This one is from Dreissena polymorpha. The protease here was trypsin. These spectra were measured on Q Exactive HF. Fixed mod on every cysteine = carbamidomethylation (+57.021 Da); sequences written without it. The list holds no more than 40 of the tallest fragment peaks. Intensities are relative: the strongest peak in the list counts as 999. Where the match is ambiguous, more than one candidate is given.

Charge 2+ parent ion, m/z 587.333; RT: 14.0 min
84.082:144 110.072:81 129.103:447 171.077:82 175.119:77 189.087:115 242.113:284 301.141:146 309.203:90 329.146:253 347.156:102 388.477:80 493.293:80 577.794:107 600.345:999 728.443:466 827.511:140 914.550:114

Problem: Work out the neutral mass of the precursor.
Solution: The neutral mass is 1172.651 Da, from (m/z − 1.00728) × 2.

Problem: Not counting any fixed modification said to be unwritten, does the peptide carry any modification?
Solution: No, nothing to report.

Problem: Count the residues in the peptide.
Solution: It has 11 residues.

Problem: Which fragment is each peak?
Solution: y1 175.119, y5 600.345, y6 728.443, y7 827.511, y8 914.550, y9^2+ 493.293, b2 189.087, b4 347.156, b2-H2O 171.077, b3-H2O 242.113, b4-H2O 329.146, imm(K-NH3) 84.082

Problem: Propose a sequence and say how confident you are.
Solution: STASVKPVTQR
Posterior probability: 99%

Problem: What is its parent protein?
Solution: Calpain catalytic domain-containing protein (DPMN_099114, A0A9D4LEW5), residues 70 to 80; number of other genes with the same peptide: 1.